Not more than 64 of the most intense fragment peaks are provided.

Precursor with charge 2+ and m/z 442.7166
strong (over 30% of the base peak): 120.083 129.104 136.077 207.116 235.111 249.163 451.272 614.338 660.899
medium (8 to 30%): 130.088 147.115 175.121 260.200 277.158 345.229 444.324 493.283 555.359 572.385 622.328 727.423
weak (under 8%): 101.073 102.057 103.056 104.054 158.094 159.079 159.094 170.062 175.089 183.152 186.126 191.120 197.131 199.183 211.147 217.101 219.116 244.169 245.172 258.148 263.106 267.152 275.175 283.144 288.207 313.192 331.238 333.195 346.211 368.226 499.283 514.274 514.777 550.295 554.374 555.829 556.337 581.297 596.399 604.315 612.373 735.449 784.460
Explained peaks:
mz,ion
120.083,immonium F
235.111,a2
129.104,y1-H2O
147.115,y1
622.328,y5
130.088,y1-NH3
493.283,y4
101.073,immonium Q
263.106,b2
346.211,y3
258.148,y2-NH3
604.315,y5-H2O
275.175,y2
102.057,immonium E
Peptide: DFEFAQK, 99%
Calculated monoisotopic mass: 883.4076 Da
Cleavages seen: 5 of 6
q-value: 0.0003

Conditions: The sample: material: bacterial cells; medium: meat simulation medium; time: exponential growth phase. Proteins were digested with trypsin. The instrument in this experiment was Q Exactive HF-X; ions were fragmented by HCD.